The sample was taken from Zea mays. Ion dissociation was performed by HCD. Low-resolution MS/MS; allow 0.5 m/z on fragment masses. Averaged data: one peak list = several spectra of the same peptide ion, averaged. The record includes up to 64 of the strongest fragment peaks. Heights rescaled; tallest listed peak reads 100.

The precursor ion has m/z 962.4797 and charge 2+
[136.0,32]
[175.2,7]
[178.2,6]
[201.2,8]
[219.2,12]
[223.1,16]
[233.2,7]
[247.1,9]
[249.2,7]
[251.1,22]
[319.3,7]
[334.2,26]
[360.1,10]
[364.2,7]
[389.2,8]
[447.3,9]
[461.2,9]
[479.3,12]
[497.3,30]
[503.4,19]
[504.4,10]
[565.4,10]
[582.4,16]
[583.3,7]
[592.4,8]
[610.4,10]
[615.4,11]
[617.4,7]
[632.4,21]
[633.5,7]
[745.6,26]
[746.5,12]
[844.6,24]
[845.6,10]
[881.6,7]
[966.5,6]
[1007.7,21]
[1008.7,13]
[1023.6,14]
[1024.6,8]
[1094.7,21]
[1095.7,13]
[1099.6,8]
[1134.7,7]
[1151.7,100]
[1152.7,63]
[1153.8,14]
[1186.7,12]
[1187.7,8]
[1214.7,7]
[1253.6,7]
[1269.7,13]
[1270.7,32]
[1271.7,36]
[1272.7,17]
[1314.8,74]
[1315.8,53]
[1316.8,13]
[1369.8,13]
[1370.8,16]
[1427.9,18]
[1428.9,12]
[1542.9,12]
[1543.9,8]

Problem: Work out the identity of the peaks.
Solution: 503.4 (y4+), 632.4 (y5+ +E), 745.6 (y6+ +I), 844.6 (y7+ +V), 1007.7 (y8+ +Y), 1094.7 (y9+ +S), 1151.7 (y10+ +G), 1314.8 (y11+ +Y), 1427.9 (y12+ +L), 1542.9 (y13+ +D), 251.1 (b2+ +YS), 497.3 (b4+ +MD), 610.4 (b5+ +L), 615.4 (y5-NH3+), 1134.7 (y10-NH3+), 233.2 (b2-H2O+), 364.2 (b3-H2O+), 479.3 (b4-H2O+), 592.4 (b5-H2O+), 223.1 (a2+), 582.4 (a5+), 633.5 (y5+ iso1), 746.5 (y6+ iso1), 845.6 (y7+ iso1), 1008.7 (y8+ iso1), 1095.7 (y9+ iso1), 1152.7 (y10+ iso1), 1315.8 (y11+ iso1), 1428.9 (y12+ iso1), 1543.9 (y13+ iso1)

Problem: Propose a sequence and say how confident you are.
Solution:
1) YSMDLYGSYVIESLRK [0.99]

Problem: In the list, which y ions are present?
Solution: y4, y5, y6, y7, y8, y9, y10, y11, y12 and y13.